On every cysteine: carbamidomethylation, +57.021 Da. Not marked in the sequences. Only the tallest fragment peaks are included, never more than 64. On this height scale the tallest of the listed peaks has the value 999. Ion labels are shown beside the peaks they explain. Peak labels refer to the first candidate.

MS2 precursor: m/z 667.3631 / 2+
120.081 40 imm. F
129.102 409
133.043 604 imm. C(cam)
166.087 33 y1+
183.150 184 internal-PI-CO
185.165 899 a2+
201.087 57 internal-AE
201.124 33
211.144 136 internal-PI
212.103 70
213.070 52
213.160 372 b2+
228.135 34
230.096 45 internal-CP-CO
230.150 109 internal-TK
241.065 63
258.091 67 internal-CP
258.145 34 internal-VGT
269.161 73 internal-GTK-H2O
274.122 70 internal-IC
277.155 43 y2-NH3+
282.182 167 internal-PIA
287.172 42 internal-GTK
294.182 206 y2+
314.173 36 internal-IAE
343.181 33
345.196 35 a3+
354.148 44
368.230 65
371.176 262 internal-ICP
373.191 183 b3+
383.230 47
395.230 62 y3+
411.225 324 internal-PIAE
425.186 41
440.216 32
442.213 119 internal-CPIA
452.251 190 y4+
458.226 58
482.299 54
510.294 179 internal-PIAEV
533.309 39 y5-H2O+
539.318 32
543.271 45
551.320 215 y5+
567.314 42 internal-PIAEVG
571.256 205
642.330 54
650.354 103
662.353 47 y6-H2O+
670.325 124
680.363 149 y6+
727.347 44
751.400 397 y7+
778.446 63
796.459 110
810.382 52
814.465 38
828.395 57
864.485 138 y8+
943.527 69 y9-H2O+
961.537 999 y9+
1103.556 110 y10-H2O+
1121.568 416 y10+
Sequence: VICPIAEVGTKF
Probability: 0.99
PTMs: only the fixed ones
Elemental formula: C61H100N14O17S
Monoisotopic mass: 1332.7112 Da
Protein: Vitellogenin-6 (vit-6, P18948)
Location: 922-933
Taxon: Caenorhabditis elegans
Precursor neutral mass: 1332.712 Da
Order not shown by the fragments: V1-I2

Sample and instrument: In terms of species, the sample is from Caenorhabditis elegans. Recorded for this sample: strain: syp-4::ha(ie29); gfp::cosa-1(meIs8); genotype: HA-tagged SYP-4, GFP-tagged COSA-1; material: meiotic nuclei from germline; time: young adult (48 hours after L1); medium: peptone-enriched nematode growth medium with E. coli OP50; treatment: bait: anti-HA antibody (SYP-4::HA); extract: anti-HA immunoprecipitation, in-gel digestion. Digestion protease: chymotrypsin.